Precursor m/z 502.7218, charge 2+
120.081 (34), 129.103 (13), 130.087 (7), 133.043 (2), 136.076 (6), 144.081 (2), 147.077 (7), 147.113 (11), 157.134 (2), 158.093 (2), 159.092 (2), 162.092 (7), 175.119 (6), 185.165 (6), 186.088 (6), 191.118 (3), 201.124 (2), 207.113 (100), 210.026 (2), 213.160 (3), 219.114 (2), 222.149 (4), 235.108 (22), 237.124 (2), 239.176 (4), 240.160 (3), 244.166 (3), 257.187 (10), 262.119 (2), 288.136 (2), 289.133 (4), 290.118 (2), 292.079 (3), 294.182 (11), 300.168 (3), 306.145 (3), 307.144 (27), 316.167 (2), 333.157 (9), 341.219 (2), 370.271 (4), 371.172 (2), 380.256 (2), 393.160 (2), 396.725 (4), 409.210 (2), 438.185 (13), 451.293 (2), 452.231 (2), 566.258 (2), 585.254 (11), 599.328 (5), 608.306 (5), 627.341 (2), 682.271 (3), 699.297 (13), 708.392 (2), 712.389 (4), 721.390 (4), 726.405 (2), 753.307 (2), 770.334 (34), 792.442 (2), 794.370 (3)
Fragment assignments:
ion	m/z
y1 +K	147.113
y2 +C[Carbamidomethyl]	307.144
y3 +M	438.185
y4 +F	585.254
y5 +N	699.297
y6 +A	770.334
b2 +SF	235.108
b3 +A	306.145
y1-H2O	129.103
y1-NH3	130.087
y2-H2O	289.133
y2-NH3	290.118
y5-NH3	682.271
y6-NH3	753.307
b3-H2O	288.136
a2	207.113
int(AN-CO)	158.093
int(AN)	186.088
int(FA-CO)	191.118
int(FA)	219.114
int(NF)	262.119
int(MC[Carbamidomethyl])	292.079
int(FAN)	333.157
int(NFM)	393.160
Imm-F	120.081
Imm-C(cam)	133.043
Suggested sequence: SFANFMC[Carbamidomethyl]K
Match probability: 0.99
Formula: C44H65N11O12S2; Calculated mass: 1003.4256 Da; Precursor error: +3.5 ppm; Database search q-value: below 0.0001

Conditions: Sample origin: Homo sapiens. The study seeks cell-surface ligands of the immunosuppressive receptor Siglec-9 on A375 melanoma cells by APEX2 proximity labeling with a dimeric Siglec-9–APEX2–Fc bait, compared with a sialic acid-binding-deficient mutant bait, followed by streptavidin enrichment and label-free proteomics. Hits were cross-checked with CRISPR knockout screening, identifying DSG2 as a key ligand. Recorded for this sample: strain: A375 melanoma cell line; material: cells; extract: streptavidin enrichment of biotinylated proteins. Digestion: trypsin. Spectra from Q Exactive, fragmentation method HCD.